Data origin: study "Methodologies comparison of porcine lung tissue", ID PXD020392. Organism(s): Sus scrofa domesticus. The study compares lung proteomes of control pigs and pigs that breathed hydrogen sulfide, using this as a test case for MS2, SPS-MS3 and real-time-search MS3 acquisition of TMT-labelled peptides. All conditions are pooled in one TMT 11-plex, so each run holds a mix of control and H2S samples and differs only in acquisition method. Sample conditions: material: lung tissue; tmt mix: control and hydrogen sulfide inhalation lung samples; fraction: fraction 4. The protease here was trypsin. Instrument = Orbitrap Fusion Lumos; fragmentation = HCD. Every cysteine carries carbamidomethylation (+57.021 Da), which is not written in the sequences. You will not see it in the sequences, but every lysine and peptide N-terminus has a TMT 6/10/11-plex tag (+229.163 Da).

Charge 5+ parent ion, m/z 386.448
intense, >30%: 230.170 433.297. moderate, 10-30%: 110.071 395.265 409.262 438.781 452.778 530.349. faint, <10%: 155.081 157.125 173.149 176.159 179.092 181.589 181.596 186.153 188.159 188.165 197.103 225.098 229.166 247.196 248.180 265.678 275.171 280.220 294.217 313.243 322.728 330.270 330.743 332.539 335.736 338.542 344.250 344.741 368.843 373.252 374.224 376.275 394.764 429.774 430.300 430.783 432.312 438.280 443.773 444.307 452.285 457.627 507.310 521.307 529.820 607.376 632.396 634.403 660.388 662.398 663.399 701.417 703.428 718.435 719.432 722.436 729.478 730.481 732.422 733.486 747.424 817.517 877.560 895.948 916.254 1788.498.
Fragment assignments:
376.275 → y1 +K
433.297 → y2 +G
530.349 → y3 +P
265.678 → y3^2
444.307 → y4^2 +K
294.217 → b1^2 +K
344.741 → b2^2 +T
817.517 → b3 +E
409.262 → b3^2
452.778 → b4^2 +S
521.307 → b5^2 +H
662.398 → y8-H2O^2
335.736 → b2-H2O^2
443.773 → b4-H2O^2
110.071 → immonium H
230.170 → cleaved tag
Ranked matches:
1) KTESHKPGK - high
Share of listed intensity explained: 62%
Bonds covered: 8 of 8
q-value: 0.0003
Precursor neutral mass: 1927.204 Da